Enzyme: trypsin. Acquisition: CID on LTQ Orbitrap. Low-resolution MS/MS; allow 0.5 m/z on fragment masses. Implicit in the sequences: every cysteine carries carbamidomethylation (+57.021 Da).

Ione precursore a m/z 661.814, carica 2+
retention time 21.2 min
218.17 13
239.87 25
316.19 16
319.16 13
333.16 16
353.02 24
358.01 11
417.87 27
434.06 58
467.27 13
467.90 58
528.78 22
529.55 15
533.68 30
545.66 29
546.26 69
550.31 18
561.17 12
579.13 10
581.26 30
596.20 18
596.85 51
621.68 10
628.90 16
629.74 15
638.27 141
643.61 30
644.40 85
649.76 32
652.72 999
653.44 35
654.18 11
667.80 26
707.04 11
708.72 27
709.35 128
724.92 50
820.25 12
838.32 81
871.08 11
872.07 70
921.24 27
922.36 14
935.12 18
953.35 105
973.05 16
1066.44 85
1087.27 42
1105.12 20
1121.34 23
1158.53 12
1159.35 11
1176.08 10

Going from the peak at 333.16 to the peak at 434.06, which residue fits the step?
Gap 100.90: threonine (T), residue mass 101.05.

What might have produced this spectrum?
1. QQLDEAGFTDAK (prob. 0.99)

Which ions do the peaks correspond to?
333.16 -> y(3)+ | 353.02 -> b(3)-NH3+ | 434.06 -> y(4)+ | 533.68 -> y(10)++ | 581.26 -> y(5)+ | 638.27 -> y(6)+ | 652.72 -> p-H2O++ | 709.35 -> y(7)+ | 838.32 -> y(8)+ | 953.35 -> y(9)+ | 1066.44 -> y(10)+ | 1087.27 -> b(10)-H2O+

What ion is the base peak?
m/z 652.72 is identified as p-H2O++, representing the whole peptide after loss of water.